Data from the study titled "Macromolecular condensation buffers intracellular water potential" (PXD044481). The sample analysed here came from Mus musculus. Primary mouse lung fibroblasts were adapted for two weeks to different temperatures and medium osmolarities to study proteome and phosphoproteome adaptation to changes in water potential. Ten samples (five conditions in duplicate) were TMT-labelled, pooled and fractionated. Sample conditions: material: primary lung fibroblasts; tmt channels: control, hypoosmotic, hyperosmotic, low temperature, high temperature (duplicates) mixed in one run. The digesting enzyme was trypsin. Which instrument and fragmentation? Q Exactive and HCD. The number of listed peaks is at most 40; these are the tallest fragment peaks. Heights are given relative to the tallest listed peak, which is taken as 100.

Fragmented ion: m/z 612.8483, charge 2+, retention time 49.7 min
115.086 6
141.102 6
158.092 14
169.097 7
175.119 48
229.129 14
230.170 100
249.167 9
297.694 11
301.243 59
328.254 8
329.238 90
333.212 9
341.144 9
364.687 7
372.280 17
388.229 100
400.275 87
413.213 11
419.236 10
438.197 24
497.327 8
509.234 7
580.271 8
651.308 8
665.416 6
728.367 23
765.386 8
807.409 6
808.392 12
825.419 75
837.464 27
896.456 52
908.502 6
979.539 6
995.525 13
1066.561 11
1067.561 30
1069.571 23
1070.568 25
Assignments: y1 +R (175.119), y4 +AAA (388.229), y8 (728.367), y8²⁺ (364.687), y9 +P (825.419), y9²⁺ (413.213), y10 +A (896.456), b1 +(tmt)-V (329.238), b2 +A (400.275), b3 +P (497.327), b5 +PA (665.416), b7 +GD (837.464), b8 +A (908.502), b9 +A (979.539), y1-NH3 (158.092), y2-NH3 (229.129), y9-H2O (807.409), y9-NH3 (808.392), a1 (301.243), a2 (372.280), int(AP-CO) (141.102), int(AP) (169.097), int(PAGD) (341.144), int(PPAGD) (438.197), int(PPAGDA) (509.234), tag ion (230.170)
Suggested sequence: (tmt)-VAPPAGDAAAR
ID confidence: 0.99
Alternatives: none
Modifications: a TMT 6/10/11-plex tag on the N-terminus; Mass error: -0.4 ppm; Share of listed intensity explained: 82%; Precursor neutral mass: 1223.682 Da; Order taken from the database: P4-A5, G6-D7